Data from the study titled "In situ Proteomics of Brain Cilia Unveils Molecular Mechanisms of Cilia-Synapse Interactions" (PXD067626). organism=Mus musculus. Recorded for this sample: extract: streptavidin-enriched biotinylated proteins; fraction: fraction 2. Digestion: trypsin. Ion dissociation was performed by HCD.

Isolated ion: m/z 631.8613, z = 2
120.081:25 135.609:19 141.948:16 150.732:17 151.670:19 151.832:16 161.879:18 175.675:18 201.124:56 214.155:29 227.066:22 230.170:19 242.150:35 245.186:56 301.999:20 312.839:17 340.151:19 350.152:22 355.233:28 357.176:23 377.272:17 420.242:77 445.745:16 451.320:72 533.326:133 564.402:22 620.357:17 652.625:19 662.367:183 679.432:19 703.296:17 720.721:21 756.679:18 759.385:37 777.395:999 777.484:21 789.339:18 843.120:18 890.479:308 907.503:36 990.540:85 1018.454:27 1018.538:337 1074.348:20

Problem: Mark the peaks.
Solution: 245.186 [y2], 420.242 [b1], 533.326 [b2], 662.367 [b3], 777.395 [b4], 890.479 [b5], 1018.538 [b6], 355.233 [y3-H2O], 759.385 [b4-H2O], 990.540 [a6], 214.155 [int. LQ-CO], 242.150 [int. LQ], 357.176 [int. DLQ]

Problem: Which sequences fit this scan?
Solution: {"[TMTpro]-DLEDLQIL": "99%"}

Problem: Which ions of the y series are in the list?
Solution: y2.

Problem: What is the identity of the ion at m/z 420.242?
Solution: You are looking at b1 at m/z 420.242, which corresponds to the first residue (D), charge 1+.

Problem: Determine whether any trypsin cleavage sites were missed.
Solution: No site was missed.